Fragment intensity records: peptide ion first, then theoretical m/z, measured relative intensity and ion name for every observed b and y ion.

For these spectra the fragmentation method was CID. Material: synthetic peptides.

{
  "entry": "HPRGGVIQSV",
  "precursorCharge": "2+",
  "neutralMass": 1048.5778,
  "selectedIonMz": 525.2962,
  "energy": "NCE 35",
  "mass": [205.118, 235.119, 302.669, 333.177, 359.211, 391.220, 408.240, 423.241, 446.261, 448.242, 456.767, 466.757, 505.263, 604.331, 659.372, 717.415, 815.473, 845.474, 912.526, 932.506],
  "h": [7, 17, 1, 7, 4, 6, 4, 100, 3, 11, 39, 76, 6, 14, 7, 29, 14, 19, 29, 1],
  "annotation": ["y2", "b2", "b6²⁺", "y3", "b7²⁺", "b3", "y8²⁺", "b8²⁺", "y4", "b4", "y9²⁺", "b9²⁺", "b5", "b6", "y7", "b7", "y8", "b8", "y9", "b9"]
}

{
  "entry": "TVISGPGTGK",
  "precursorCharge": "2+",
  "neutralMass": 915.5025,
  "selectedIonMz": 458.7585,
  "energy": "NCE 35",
  "mass": [201.123, 204.134, 314.207, 358.701, 401.239, 516.278, 603.310, 713.383, 716.394],
  "h": [38, 2, 11, 17, 7, 13, 34, 1, 100],
  "annotation": ["b2", "y2", "b3", "y8²⁺", "b4", "y6", "y7", "b8", "y8"]
}

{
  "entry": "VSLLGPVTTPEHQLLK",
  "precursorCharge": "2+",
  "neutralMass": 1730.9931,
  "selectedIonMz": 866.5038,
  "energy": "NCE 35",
  "mass": [260.197, 300.192, 373.281, 413.276, 470.297, 501.340, 533.798, 567.350, 583.332, 631.859, 638.398, 660.370, 666.419, 680.367, 716.912, 736.909, 767.441, 773.454, 793.451, 816.970, 965.541, 1066.589, 1094.609, 1165.658, 1231.668, 1262.710, 1319.732, 1359.727, 1432.816, 1472.811, 1585.895],
  "h": [2, 5, 6, 7, 7, 7, 4, 3, 1, 45, 27, 100, 7, 2, 71, 7, 9, 35, 6, 16, 56, 65, 1, 6, 11, 93, 85, 9, 8, 13, 7],
  "annotation": ["y2", "b3", "y3", "b4", "b5", "y4", "y9²⁺", "b6", "y10²⁺", "y11²⁺", "y5", "y12²⁺", "b7", "b13²⁺", "y13²⁺", "b14²⁺", "y6", "y14²⁺", "b15²⁺", "y15²⁺", "y8", "y9", "b11", "y10", "b12", "y11", "y12", "b13", "y13", "b14", "b15"]
}

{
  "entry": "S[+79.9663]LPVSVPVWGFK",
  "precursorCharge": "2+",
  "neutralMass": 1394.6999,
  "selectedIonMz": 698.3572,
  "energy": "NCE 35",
  "mass": [351.203, 477.211, 537.282, 558.316, 564.243, 663.311, 733.403, 832.472, 919.504, 1018.572, 1115.625],
  "h": [5, 4, 3, 100, 1, 5, 53, 7, 15, 4, 4],
  "annotation": ["y3", "b4", "y4", "y10²⁺", "b5", "b6", "y6", "y7", "y8", "y9", "y10"]
}

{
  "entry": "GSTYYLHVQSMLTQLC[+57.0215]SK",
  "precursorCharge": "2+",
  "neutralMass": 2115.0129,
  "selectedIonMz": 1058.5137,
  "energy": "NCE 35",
  "mass": [394.175, 409.172, 507.260, 534.265, 572.235, 598.294, 634.292, 635.318, 685.319, 690.834, 716.358, 736.366, 741.358, 772.900, 805.388, 822.378, 849.450, 854.431, 861.930, 921.446, 935.963, 941.945, 980.490, 985.461, 986.487, 1030.003, 1049.505, 1067.522, 1136.537, 1195.581, 1267.578, 1294.649, 1380.662, 1431.708, 1481.709, 1544.792, 1609.768, 1707.856, 1722.852, 1882.883, 1969.915],
  "h": [30, 2, 28, 2, 5, 1, 2, 15, 7, 1, 26, 48, 3, 9, 11, 62, 33, 26, 3, 100, 19, 3, 25, 5, 16, 4, 75, 38, 13, 99, 17, 90, 34, 100, 12, 28, 16, 8, 13, 3, 2],
  "annotation": ["y3", "b4", "y4", "y9²⁺", "b5", "y10²⁺", "b11²⁺", "y5", "b6", "b12²⁺", "y12²⁺", "y6", "b13²⁺", "y13²⁺", "b14²⁺", "b7", "y7", "y14²⁺", "b15²⁺", "b8", "y15²⁺", "b16²⁺", "y8", "b17²⁺", "y16²⁺", "y17²⁺", "b9", "y9", "b10", "y10", "b11", "y11", "b12", "y12", "b13", "y13", "b14", "y14", "b15", "b16", "b17"]
}

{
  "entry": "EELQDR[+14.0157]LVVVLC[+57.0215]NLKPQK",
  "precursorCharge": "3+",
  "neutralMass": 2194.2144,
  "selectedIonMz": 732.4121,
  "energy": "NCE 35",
  "mass": [250.663, 259.092, 275.171, 307.205, 364.227, 372.224, 393.193, 444.242, 449.735, 499.269, 500.319, 500.784, 548.803, 550.318, 598.338, 599.852, 613.403, 615.262, 649.387, 654.880, 705.929, 785.379, 790.987, 791.917, 848.501, 887.477, 898.463, 912.530, 961.032, 969.072, 997.531, 1000.561, 1025.062, 1033.593, 1096.600, 1099.629, 1195.668, 1198.698, 1308.752, 1468.783, 1582.826, 1695.994],
  "h": [1, 4, 13, 1, 2, 93, 9, 16, 5, 32, 46, 69, 73, 30, 38, 26, 37, 17, 22, 20, 36, 14, 46, 26, 57, 100, 16, 21, 25, 92, 42, 68, 34, 10, 52, 27, 43, 18, 20, 4, 2, 1],
  "annotation": ["y4²⁺", "b2", "y2", "y5²⁺", "y6²⁺", "y3", "b6²⁺", "y7²⁺", "b7²⁺", "b8²⁺", "y4", "y8²⁺", "b9²⁺", "y9²⁺", "b10²⁺", "y10²⁺", "y5", "b5", "y11²⁺", "b11²⁺", "y12²⁺", "b6", "y13²⁺", "b13²⁺", "y14²⁺", "y7", "b7", "y15²⁺", "b16²⁺", "y16²⁺", "b8", "y8", "b17²⁺", "y17²⁺", "b9", "y9", "b10", "y10", "b11", "b12", "b13", "y14"]
}

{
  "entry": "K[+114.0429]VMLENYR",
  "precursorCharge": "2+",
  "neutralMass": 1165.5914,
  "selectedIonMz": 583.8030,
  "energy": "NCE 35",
  "mass": [338.182, 342.214, 452.225, 473.254, 694.352, 715.381, 825.392, 829.424, 924.461, 992.487],
  "h": [4, 20, 15, 20, 36, 7, 100, 2, 5, 3],
  "annotation": ["y2", "b2", "y3", "b3", "y5", "b5", "y6", "b6", "y7", "b7"]
}

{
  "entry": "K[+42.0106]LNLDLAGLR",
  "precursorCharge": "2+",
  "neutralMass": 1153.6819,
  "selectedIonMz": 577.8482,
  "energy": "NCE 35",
  "mass": [175.119, 284.197, 288.203, 345.224, 370.221, 398.240, 416.262, 492.795, 511.324, 529.346, 626.351, 644.373, 739.435, 757.457, 810.472, 867.493, 871.500, 980.578, 984.584],
  "h": [5, 26, 3, 26, 3, 19, 20, 1, 19, 21, 13, 35, 7, 24, 11, 3, 100, 9, 6],
  "annotation": ["y1", "b2", "y2", "y3", "b6²⁺", "b3", "y4", "y9²⁺", "b4", "y5", "b5", "y6", "b6", "y7", "b7", "b8", "y8", "b9", "y9"]
}